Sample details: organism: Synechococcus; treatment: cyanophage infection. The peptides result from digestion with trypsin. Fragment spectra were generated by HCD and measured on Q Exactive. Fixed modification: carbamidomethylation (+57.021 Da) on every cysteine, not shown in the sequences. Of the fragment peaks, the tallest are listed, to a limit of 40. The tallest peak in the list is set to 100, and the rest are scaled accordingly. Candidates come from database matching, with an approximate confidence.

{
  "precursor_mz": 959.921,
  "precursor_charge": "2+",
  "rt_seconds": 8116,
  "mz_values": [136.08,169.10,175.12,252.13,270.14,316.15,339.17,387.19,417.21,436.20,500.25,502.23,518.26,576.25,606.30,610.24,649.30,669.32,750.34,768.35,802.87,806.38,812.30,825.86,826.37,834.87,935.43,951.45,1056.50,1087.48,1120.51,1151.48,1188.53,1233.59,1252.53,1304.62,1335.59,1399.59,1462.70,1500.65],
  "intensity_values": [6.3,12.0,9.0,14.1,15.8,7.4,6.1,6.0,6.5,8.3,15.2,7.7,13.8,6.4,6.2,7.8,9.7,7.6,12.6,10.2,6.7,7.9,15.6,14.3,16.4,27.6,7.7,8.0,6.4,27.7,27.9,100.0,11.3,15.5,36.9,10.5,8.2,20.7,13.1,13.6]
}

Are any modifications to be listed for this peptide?
Yes, modified as follows: oxidation on M14.

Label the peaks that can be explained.
ion	m/z
imm Y	136.08
int(PA)	169.10
y1	175.12
int(PAT-18)	252.13
int(PAT)	270.14
int(PATF)	417.21
b5-18	502.23
int(PATFT)	518.26
y9(2+)	576.25
y4	610.24
b6-18	649.30
b7-18	750.34
b7	768.35
y14-64(2+)	802.87
y6	812.30
y14-18(2+)	825.86
y14-17(2+)	826.37
y14(2+)	834.87
y9-64	1087.48
y9	1151.48
y10-64	1188.53
y10	1252.53
y11-64	1335.59
y11	1399.59
y12	1500.65

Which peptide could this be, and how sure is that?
{"YSPATFTPEISDQM(+15.99)CR": "99%"}
Further peaks fit a co-eluting peptide: SEVAAGTALGQEAEAVM(+15.99)NR/2 at m/z 960.46, with b3 316.15, b4 387.19, y3 436.20, y5 606.30, y7 806.38, y8 935.43, y10 1120.51, y11 1233.59, y12 1304.62, y14 1462.70